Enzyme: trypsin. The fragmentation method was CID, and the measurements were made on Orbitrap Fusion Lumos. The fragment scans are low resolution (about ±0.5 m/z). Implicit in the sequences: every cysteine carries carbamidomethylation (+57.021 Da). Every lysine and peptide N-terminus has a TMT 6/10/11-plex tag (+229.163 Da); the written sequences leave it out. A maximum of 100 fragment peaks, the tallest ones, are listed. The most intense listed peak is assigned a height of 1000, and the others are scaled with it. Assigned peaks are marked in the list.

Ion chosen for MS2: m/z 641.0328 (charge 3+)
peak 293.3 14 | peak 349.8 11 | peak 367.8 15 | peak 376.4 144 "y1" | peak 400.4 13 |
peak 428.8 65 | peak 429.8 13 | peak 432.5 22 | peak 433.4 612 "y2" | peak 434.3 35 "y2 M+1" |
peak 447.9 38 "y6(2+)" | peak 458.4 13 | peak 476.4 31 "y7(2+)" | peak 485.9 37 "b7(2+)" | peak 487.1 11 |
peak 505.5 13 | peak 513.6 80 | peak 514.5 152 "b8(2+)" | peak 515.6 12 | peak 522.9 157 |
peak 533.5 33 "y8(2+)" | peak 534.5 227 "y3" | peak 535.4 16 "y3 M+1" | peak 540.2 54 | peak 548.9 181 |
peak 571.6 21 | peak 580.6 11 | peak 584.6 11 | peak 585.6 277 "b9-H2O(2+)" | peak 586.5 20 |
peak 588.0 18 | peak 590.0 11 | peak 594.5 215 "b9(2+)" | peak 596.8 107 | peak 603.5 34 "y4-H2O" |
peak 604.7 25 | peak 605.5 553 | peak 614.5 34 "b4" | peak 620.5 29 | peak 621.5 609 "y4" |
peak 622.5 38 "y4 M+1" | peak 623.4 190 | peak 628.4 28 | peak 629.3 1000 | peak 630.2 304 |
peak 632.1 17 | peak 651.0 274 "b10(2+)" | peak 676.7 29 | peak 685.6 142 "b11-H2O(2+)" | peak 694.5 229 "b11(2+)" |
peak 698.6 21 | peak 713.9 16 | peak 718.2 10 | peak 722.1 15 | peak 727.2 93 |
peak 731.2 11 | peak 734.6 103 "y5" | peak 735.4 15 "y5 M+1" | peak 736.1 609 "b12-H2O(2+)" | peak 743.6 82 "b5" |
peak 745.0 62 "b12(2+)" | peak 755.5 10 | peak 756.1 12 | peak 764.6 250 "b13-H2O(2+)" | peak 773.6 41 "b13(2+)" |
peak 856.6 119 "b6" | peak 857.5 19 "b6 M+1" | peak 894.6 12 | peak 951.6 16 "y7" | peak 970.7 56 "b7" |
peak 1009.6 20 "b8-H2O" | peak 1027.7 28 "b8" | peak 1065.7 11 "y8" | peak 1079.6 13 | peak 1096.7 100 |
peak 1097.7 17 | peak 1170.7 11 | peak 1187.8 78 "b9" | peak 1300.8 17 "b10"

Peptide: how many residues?
It has 14 residues.

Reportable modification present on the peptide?
None to report.

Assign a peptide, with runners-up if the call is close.
GIITEINGCISTGK
Estimated confidence: very high
Alternative assignments: n/a

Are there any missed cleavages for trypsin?
Missed cleavages: none.

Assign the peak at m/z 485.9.
m/z 485.9 is assigned as b7(2+), that is, the first 7 residues (GIITEIN), charge 2+.

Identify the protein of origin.
Serine/threonine-protein kinase RIO1 (RIOK1, Q9BRS2), residues 177 to 190.